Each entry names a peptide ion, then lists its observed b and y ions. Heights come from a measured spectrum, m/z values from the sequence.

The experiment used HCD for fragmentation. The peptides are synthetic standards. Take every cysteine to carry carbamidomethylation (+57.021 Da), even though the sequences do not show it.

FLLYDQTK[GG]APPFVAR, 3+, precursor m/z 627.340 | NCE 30
(175.119 30) y_1
(246.156 40) y_2
(261.160 370) b_2
(295.176 70) y_5++
(343.703 460) y_6++
(345.224 30) y_3
(374.244 80) b_3
(492.293 40) y_4
(500.290 20) y_8++
(537.307 10) b_4
(550.814 40) y_9++
(589.346 330) y_5
(614.844 20) y_10++
(652.334 20) b_5
(672.357 50) y_11++
(686.398 1000) y_6
(753.889 110) y_12++
(757.436 360) y_7
(780.393 20) b_6
(810.431 150) y_13++
(866.973 20) y_14++
(881.440 20) b_7
(999.573 80) y_8
(1100.621 60) y_9
(1194.615 20) b_9
(1343.707 10) y_11

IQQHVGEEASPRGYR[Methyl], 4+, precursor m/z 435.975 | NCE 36
(189.135 80) y_1
(242.150 30) b_2
(331.690 50) y_5++
(375.206 40) y_6++
(409.219 50) y_3
(410.725 240) y_7++
(457.897 90) y_12+++
(461.225 10) b_8++
(475.246 160) y_8++
(507.267 20) b_4
(539.767 60) y_9++
(540.259 20) b_10++
(568.278 1000) y_10++
(617.812 640) y_11++
(686.342 220) y_12++
(1135.549 20) y_10

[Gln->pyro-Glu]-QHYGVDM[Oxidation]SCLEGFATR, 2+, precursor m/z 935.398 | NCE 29
(175.119 110) y_1
(249.098 1000) b_2
(276.167 110) y_2
(347.204 220) y_3
(412.162 460) b_3
(469.183 660) b_4
(494.272 60) y_4
(551.294 420) y_5
(568.251 320) b_5
(680.336 210) y_6
(683.278 350) b_6
(793.420 130) y_7
(811.353 150) y_14++
(830.314 100) b_7
(879.882 20) y_15++
(917.346 40) b_8
(953.451 170) y_8
(1040.483 270) y_9
(1077.376 30) b_9
(1187.518 160) y_10
(1190.460 40) b_10
(1302.545 350) y_11
(1319.503 80) b_11
(1376.525 30) b_12
(1401.614 50) y_12
(1458.635 190) y_13
(1523.593 30) b_13
(1594.630 10) b_14
(1621.698 60) y_14